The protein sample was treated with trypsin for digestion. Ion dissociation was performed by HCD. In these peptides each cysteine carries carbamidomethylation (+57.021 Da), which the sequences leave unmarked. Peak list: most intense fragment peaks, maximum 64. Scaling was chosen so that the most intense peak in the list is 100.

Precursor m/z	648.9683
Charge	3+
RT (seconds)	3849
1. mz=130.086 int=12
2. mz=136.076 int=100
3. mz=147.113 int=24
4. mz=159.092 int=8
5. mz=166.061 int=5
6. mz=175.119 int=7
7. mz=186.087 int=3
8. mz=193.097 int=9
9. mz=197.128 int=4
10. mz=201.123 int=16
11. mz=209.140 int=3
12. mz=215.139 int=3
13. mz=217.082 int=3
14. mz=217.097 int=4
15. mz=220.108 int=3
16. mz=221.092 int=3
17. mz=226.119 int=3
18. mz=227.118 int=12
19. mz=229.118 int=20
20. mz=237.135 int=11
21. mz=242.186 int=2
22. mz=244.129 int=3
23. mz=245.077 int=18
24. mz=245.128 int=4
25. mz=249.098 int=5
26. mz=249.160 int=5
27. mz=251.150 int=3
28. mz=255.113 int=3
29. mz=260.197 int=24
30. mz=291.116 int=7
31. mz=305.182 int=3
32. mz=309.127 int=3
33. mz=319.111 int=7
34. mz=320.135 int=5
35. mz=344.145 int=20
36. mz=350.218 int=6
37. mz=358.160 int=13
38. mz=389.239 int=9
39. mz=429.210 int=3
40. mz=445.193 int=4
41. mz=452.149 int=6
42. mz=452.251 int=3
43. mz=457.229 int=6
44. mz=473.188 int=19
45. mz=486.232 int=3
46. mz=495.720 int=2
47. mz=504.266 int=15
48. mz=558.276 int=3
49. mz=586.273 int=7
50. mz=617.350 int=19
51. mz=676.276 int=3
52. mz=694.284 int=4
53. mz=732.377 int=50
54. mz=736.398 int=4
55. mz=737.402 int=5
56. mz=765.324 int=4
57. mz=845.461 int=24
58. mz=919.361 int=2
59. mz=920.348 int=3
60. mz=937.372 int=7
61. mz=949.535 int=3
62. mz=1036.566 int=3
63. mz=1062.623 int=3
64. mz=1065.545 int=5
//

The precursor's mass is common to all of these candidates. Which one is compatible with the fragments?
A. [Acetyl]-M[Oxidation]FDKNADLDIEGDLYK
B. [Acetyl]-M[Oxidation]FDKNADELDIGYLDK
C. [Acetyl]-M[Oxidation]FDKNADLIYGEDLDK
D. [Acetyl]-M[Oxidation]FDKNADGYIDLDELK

The peptide is [Acetyl]-M[Oxidation]FDKNADGYIDLDELK (D).

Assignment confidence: firm, 99%
Marked peaks:
147.113 y1
260.197 y2
389.239 y3
504.266 y4
617.350 y5
732.377 y6
845.461 y7
1065.545 y9
452.149 b3
694.284 b5
765.324 b6
937.372 b8
130.086 y1-NH3
242.186 y2-H2O
319.111 b2-H2O
676.276 b5-H2O
919.361 b8-H2O
920.348 b8-NH3
309.127 a2
186.087 int NA
193.097 int GY-CO
201.123 int ID-CO
217.082 int DE-CO
221.092 int GY
229.118 int ID
244.129 int DK
245.077 int DE
344.145 int DLD
358.160 int LDE
429.210 int DKNA
457.229 int IDLD
473.188 int DLDE
136.076 Imm-Y